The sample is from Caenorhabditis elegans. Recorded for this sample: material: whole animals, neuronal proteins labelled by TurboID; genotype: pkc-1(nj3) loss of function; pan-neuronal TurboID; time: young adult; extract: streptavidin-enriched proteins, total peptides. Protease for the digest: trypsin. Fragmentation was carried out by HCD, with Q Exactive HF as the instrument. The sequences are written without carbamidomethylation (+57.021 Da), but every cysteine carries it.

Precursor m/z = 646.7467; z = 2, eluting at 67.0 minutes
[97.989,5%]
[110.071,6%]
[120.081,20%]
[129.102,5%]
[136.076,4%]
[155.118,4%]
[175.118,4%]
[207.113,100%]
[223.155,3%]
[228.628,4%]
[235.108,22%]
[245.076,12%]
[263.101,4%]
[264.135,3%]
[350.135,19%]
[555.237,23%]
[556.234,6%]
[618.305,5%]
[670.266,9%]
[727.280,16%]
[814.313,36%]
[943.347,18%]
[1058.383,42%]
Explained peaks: a2 (207.113), y9 (1058.383), y7 (814.313), y4 (555.237), b2 (235.108), imm F (120.081), b3 (350.135), y8 (943.347), y6 (727.280), int DE (245.076), y5 (670.266), int FD (263.101), y1 (175.118), imm Y (136.076)
Suggested sequence: SFDESGDGYCR
Probability: 0.99
Calculated monoisotopic mass: 1291.4775 Da
Precursor error: +1.0 ppm
Share of listed intensity explained: 89%
Backbone bonds with an ion: 7 of 10
Protein match: Fatty acid synthase (fasn-1, P91871)
Location: 250-260
Protein's organism: Caenorhabditis elegans
Order taken from the database: S1-F2, G8-C10